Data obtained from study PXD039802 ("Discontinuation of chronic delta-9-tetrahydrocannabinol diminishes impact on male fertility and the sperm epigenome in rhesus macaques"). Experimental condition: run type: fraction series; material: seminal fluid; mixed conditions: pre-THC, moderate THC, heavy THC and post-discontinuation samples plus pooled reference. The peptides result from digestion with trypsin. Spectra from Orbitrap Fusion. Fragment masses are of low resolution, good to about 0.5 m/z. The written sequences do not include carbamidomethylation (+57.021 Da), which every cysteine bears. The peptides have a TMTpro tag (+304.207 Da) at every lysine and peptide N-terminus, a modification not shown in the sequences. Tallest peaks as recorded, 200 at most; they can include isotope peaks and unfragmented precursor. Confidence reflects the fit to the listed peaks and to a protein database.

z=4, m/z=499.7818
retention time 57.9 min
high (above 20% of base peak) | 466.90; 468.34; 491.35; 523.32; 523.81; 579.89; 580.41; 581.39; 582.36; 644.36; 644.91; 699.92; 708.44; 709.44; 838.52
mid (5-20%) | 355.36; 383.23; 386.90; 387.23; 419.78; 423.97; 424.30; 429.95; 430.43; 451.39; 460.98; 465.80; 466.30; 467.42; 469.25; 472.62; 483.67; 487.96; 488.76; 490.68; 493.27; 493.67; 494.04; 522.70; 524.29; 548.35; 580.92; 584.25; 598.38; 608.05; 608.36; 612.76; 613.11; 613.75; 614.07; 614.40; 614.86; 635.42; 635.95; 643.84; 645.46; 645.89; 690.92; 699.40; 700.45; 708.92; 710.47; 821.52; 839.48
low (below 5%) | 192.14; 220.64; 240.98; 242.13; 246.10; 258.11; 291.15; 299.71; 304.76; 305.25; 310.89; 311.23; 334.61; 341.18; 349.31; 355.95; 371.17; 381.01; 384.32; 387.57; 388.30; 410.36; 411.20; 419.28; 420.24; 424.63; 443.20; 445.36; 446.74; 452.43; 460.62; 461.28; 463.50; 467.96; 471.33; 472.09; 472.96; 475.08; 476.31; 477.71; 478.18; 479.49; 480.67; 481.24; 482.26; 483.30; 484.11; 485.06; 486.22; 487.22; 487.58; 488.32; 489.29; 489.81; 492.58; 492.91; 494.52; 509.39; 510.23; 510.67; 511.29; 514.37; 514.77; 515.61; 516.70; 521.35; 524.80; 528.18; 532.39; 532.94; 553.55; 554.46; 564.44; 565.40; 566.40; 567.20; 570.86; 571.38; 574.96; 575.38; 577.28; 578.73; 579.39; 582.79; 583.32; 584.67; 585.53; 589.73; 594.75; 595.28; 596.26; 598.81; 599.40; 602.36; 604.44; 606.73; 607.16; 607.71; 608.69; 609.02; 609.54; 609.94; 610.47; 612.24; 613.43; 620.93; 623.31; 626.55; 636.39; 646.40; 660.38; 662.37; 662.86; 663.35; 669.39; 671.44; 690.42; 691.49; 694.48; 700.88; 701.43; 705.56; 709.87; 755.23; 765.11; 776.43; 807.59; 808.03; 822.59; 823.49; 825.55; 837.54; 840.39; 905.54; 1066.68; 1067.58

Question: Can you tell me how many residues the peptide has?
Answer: 11 residues in total.

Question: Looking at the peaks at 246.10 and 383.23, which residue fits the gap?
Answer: They sit 137.13 apart, and that matches histidine (H) (residue mass 137.06).

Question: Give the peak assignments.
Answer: 644.36 [y8(2+)], 581.39 [b2], 579.89 [y7(2+)], 468.34 [b1], 523.32 [y6(2+)], 838.52 [b4], 709.44 [b3], 582.36 [b2+i], 708.44 [y9(2+)], 386.90 [y7(3+)], 465.80 [y5(2+)], 469.25 [b1+i], 635.42 [y8-H2O(2+)], 467.42 [b5-H2O(2+)], 419.78 [b4(2+)], 383.23 [y3], 429.95 [y8(3+)], 839.48 [b4+i], 472.62 [y9(3+)], 355.36 [b3(2+)], 384.32 [y3+i], 246.10 [y2]

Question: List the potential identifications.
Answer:
1. YLQELDKDHAR (99%)

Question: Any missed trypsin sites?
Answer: No cut occurred after K7, so the count is 1.

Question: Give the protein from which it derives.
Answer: Fucosyltransferase (FUT5rh, Q8WNP1), residues 318 to 328; the same sequence is also encoded elsewhere (other genes: 3).

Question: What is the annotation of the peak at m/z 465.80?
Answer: Ion y5(2+) is the peak at m/z 465.80: the last 5 residues (KDHAR), charge 2+.